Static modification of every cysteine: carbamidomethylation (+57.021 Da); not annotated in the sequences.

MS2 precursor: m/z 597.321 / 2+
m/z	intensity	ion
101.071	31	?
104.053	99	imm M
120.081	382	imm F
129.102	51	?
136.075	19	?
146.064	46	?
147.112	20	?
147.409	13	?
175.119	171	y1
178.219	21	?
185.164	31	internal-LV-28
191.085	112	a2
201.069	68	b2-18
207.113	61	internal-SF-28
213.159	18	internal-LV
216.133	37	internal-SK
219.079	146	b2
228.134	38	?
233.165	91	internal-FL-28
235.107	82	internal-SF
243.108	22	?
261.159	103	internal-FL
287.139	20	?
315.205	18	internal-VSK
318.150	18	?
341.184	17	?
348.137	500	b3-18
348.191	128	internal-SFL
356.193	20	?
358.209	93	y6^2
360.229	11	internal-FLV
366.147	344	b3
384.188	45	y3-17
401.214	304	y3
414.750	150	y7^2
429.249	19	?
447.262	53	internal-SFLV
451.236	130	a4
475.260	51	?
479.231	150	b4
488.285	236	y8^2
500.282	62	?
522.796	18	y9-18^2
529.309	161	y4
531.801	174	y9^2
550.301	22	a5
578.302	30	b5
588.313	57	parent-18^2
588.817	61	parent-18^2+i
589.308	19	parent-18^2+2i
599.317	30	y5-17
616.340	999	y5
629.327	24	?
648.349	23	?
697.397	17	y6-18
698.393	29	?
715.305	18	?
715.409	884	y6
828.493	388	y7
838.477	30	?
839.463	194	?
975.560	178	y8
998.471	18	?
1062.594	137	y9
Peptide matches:
- MSFLVSKPER - near certain
Chemical formula: C53H88N14O15S; Theoretical neutral mass: 1192.6274 Da; Intensity explained: 89%; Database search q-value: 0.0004; Residues whose order the peaks leave open: P8-E9

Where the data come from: The sample: run type: standard; material: synthetic tryptic peptide pool. The fragmentation method was HCD, and the measurements were made on Orbitrap Fusion ETD. No biological sample was used; the peptides were synthesised.